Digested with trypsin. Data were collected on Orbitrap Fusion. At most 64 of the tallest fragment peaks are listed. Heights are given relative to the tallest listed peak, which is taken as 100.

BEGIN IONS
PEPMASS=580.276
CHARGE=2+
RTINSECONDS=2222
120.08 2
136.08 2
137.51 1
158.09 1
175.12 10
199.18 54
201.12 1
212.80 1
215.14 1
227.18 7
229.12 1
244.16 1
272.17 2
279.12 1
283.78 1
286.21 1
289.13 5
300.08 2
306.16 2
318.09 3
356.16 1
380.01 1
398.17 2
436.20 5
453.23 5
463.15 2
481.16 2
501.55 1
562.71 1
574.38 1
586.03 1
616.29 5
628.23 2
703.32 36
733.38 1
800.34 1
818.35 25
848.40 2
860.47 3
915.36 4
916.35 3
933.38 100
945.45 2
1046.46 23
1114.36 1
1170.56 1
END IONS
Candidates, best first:
  LLDFM[Oxidation]YEGR, confident, 99%
Modified residues: oxidation on M5
Monoisotopic mass: 1158.5379 Da
Share of listed intensity explained: 70%
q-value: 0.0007
From protein: Zinc finger and BTB domain-containing protein 42 (ZBTB42, B2RXF5)
Annotated peaks:
933.38 y7
199.18 a2
818.35 y6
1046.46 y8
175.12 y1
227.18 b2
915.36 y7-18
916.35 y7-17
136.08 immonium Y
120.08 immonium F
800.34 y6-18
201.12 internal LD-28
158.09 y1-17
229.12 internal LD